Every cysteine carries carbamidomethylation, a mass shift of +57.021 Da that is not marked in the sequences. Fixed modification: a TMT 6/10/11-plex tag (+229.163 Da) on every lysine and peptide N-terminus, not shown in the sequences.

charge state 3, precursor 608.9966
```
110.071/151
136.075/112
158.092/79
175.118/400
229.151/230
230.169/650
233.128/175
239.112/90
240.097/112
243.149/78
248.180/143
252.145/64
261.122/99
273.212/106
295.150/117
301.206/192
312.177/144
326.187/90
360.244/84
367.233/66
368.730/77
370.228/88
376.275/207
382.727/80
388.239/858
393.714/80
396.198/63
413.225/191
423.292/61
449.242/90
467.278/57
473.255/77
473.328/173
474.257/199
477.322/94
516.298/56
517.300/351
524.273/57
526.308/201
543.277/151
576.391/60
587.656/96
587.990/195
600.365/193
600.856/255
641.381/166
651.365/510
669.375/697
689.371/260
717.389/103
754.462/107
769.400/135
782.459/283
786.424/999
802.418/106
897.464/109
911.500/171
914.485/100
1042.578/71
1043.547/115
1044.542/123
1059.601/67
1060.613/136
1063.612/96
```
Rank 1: ASPPSLEQPYLTHR
Est. probability: 0.99
Other contenders: none
Mods: only the fixed ones; Monoisotopic mass: 1823.9733 Da; Error: -2.9 ppm; Measured neutral mass: 1823.968 Da
Explained peaks:
175.118 y1
312.177 y2
413.225 y3
526.308 y4
689.371 y5
786.424 y6
393.714 y6 2+
914.485 y7
301.206 b1
388.239 b2
669.375 b5
782.459 b6
911.500 b7
158.092 y1-NH3
295.150 y2-NH3
396.198 y3-NH3
769.400 y6-NH3
370.228 b2-H2O
467.278 b3-H2O
651.365 b5-H2O
273.212 a1
360.244 a2
641.381 a5
754.462 a6
233.128 int(PY-CO)
239.112 int(TH)
261.122 int(PY)
524.273 int(PPSLE)
110.071 imm. H
136.075 imm. Y
230.169 whole tag

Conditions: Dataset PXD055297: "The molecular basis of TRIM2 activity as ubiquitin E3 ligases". Organisms in this study: Homo sapiens and Mus musculus. Sample conditions: method: TMT isobaric labelling, high pH reversed-phase fractionation, nanoLC-MS/MS DDA; fraction: fraction 10. For digestion, trypsin was used. Fragmented by HCD.